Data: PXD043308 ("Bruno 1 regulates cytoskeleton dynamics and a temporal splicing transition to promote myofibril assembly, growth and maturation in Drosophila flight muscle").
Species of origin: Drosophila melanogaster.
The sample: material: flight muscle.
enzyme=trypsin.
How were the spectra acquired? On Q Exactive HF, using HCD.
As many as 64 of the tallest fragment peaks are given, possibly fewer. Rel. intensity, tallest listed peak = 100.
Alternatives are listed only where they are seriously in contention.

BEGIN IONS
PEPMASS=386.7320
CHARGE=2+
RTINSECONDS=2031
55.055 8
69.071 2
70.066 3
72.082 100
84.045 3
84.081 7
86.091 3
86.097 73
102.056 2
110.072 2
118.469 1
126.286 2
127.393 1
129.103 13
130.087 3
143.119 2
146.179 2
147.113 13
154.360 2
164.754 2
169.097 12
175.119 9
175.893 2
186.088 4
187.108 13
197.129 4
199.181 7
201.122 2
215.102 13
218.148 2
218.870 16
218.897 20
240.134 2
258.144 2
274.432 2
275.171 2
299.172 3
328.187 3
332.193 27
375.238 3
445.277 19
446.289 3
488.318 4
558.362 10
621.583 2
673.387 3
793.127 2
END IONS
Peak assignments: y1+ at 147.113 | y2+ at 275.171 | y3+ at 332.193 | y4+ at 445.277 | y5+ at 558.362 | y6+ at 673.387 | b2+ at 215.102 | b3+ at 328.187 | y1-H2O+ at 129.103 | y1-NH3+ at 130.087 | y2-NH3+ at 258.144 | a2+ at 187.108 | GQ internal at 186.088 | IGQ internal at 299.172 | immonium V at 72.082 | immonium Q-NH3 at 84.045 | immonium K-NH3 at 84.081 | immonium L/I at 86.097
Putative peptide: VDIIGQK
Reliability: confident, 99%
Next best: none found
PTMs: none
Calculated mass: 771.4491 Da
Mass error: +0.5 ppm
Bond coverage: 6 of 6
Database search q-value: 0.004
Protein match: Gelsolin (Gel, Q07171)
Neutral mass: 771.449 Da